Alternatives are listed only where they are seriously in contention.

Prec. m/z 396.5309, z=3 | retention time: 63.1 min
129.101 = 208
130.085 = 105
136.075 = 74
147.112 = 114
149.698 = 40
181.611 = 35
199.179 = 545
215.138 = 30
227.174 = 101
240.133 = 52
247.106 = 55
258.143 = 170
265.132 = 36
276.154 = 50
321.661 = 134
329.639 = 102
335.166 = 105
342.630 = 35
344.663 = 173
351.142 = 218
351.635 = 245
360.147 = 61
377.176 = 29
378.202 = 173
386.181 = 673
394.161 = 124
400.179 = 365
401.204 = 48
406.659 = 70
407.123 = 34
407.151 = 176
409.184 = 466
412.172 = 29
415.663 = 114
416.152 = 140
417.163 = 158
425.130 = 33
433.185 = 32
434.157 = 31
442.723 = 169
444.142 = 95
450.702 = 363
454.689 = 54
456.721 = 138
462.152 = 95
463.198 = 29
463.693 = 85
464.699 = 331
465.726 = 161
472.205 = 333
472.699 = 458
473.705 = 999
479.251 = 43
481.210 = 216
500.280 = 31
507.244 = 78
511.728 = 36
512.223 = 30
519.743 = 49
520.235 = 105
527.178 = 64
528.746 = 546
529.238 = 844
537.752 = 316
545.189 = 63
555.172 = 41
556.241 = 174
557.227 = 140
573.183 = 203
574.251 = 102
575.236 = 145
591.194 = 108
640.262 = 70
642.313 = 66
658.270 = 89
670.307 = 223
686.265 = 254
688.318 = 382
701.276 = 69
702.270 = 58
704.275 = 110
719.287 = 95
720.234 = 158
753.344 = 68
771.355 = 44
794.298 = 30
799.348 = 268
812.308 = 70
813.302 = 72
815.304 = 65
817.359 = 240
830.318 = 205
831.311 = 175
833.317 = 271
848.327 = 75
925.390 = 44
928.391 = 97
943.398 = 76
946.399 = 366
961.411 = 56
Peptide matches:
* LLLEYLEEK + a calcium ion in place of two protons (+37.947 Da) (site open): 90%
Protein: Glutathione S-transferase class-mu 26 kDa isozyme (P08515)
Location: 19-27
Protein's organism: Schistosoma japonicum
Annotation: 129.101 y1-H2O; 130.085 y1-NH3; 136.075 immonium Y; 147.112 y1; 199.179 a2; 227.174 b2; 258.143 y2-H2O; 276.154 y2; 394.161 int LLE[Cation:Ca]; 415.663 y6-H2O^2+; 416.152 y6-NH3^2+; 444.142 int LE[Cation:Ca]Y; 472.205 y7-H2O^2+; 472.699 y7-NH3^2+; 479.251 a4; 481.210 y7^2+; 507.244 b4; 528.746 y8-H2O^2+; 529.238 y8-NH3^2+; 537.752 y8^2+; 557.227 int LLE[Cation:Ca]Y; 573.183 int E[Cation:Ca]YLE; 642.313 a5; 670.307 b5; 830.318 y6-H2O; 848.327 y6; 943.398 y7-H2O; 961.411 y7

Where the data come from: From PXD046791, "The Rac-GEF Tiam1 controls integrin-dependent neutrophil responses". Sampled organism(s): Mus musculus. The study asks how the Rac-GEF Tiam1 controls neutrophil adhesion, migration and effector responses. Proteins binding nucleotide-free GST-Rac1-G15A were pulled down from fMLP-stimulated wild type and Tiam1 knockout mouse neutrophils and identified by mass spectrometry. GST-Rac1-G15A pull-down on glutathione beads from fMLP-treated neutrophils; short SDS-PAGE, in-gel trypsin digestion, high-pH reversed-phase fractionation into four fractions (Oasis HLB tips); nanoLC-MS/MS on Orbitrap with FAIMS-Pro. Digest: trypsin. Acquisition: HCD on Orbitrap Fusion Lumos.